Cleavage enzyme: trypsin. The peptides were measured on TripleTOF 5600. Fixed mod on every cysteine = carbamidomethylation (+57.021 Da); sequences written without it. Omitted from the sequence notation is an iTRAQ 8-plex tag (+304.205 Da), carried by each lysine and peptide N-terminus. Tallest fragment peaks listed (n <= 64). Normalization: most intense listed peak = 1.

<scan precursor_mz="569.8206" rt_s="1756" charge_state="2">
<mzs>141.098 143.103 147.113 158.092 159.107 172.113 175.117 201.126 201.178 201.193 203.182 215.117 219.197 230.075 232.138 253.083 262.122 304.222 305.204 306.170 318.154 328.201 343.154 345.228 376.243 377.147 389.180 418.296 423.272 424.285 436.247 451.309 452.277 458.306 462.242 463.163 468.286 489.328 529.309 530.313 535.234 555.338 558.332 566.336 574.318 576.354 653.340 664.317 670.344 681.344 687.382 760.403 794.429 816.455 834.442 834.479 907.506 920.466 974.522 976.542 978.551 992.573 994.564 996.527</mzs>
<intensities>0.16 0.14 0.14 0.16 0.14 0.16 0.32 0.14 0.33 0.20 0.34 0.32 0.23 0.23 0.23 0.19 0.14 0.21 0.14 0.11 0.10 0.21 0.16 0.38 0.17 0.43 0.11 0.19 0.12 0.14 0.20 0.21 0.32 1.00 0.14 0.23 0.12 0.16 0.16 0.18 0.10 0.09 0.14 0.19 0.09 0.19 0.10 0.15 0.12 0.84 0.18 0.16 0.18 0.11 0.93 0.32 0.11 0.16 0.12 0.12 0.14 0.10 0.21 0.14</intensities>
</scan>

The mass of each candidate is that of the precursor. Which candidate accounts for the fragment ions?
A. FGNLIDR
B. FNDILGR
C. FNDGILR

B, which is FNDILGR.

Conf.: 0.95
Identified fragments:
158.092  y1-NH3
175.117  y1
232.138  y2
328.201  y3-NH3
345.228  y3
424.285  a1
452.277  b1
458.306  y4
653.340  a3
664.317  b3-NH3
670.344  y6-NH3
681.344  b3
687.382  y6
794.429  b4
907.506  b5